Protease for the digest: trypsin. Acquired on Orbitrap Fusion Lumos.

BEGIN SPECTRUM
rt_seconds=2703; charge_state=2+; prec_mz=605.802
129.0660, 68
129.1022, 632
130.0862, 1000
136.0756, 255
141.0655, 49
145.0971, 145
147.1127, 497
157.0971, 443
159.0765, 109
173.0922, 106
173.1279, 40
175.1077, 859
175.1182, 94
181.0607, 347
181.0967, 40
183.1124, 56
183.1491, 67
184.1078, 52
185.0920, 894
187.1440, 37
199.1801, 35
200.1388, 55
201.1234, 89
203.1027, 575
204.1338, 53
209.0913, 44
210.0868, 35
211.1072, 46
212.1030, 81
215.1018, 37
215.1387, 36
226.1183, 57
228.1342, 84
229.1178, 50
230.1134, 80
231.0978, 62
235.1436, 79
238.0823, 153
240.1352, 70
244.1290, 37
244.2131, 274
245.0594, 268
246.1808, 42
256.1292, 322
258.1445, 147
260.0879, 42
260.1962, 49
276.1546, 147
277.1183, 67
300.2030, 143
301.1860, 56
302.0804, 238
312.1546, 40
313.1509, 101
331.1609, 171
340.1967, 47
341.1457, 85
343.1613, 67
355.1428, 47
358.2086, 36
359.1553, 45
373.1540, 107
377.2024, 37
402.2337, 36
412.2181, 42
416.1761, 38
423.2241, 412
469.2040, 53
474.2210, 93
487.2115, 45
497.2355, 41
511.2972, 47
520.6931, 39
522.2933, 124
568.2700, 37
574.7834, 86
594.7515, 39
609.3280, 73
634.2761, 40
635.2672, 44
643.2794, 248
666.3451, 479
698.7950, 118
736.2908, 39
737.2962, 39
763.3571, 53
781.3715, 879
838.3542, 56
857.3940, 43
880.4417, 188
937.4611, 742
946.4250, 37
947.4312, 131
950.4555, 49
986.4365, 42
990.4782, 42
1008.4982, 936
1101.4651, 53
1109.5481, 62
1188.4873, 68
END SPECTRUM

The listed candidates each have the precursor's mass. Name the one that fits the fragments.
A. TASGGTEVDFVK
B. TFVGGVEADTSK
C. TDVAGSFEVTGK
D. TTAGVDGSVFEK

Answer D: TTAGVDGSVFEK.

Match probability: 99%
Marked peaks:
m/z 147.1127: y1+
m/z 276.1546: y2+
m/z 423.2241: y3+
m/z 522.2933: y4+
m/z 609.3280: y5+
m/z 666.3451: y6+
m/z 781.3715: y7+
m/z 880.4417: y8+
m/z 937.4611: y9+
m/z 1008.4982: y10+
m/z 1109.5481: y11+
m/z 203.1027: b2+
m/z 331.1609: b4+
m/z 129.1022: y1-H2O+
m/z 130.0862: y1-NH3+
m/z 258.1445: y2-H2O+
m/z 763.3571: y7-H2O+
m/z 185.0920: b2-H2O+
m/z 256.1292: b3-H2O+
m/z 313.1509: b4-H2O+
m/z 412.2181: b5-H2O+
m/z 175.1077: a2+
m/z 129.0660: int. AG
m/z 145.0971: int. TA-CO
m/z 157.0971: int. GV
m/z 173.0922: int. TA
m/z 212.1030: int. TAG-H2O
m/z 215.1018: int. VD
m/z 226.1183: int. GSV-H2O
m/z 228.1342: int. AGV
m/z 230.1134: int. TAG
m/z 244.1290: int. GSV
m/z 260.0879: int. DGS
m/z 277.1183: int. FE
m/z 343.1613: int. AGVD
m/z 359.1553: int. VDGS